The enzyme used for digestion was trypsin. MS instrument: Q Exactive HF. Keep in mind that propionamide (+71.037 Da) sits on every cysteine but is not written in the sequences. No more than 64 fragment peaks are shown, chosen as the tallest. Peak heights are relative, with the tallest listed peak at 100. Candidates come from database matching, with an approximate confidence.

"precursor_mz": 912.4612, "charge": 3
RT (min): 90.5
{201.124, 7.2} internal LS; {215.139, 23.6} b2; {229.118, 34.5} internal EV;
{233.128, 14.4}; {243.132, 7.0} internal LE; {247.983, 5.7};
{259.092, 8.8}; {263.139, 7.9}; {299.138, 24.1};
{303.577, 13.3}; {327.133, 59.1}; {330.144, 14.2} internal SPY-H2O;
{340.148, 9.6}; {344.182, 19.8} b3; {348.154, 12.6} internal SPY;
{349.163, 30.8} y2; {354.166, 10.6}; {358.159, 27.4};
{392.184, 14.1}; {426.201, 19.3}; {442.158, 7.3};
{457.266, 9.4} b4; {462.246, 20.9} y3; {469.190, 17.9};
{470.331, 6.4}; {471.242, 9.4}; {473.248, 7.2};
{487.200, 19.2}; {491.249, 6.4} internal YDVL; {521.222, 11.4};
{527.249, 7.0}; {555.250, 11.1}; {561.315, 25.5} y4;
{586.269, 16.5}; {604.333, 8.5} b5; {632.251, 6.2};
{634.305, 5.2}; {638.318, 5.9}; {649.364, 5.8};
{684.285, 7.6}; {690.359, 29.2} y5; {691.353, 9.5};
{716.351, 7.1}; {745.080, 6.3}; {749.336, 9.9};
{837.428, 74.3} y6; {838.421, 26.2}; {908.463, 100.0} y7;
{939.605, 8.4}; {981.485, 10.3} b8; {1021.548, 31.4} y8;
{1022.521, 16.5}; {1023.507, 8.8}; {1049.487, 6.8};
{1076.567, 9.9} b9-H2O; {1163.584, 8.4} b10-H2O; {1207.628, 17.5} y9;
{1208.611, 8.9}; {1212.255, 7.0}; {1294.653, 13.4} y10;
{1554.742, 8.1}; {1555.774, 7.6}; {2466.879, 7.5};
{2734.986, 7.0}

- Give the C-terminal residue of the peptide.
  It is arginine (R).

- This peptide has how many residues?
  22 residues.

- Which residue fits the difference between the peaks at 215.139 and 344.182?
  Gap of 129.043 observed, consistent with residue mass 129.043 for glutamate (E).

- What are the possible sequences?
  TLELFYDVLSPYSWLAFEVLCR
Match probability: 0.99

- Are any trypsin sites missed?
  Zero missed sites.

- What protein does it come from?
  Glutathione S-transferase kappa (GSTK1, A0AAA9TW47), residues 7 to 28.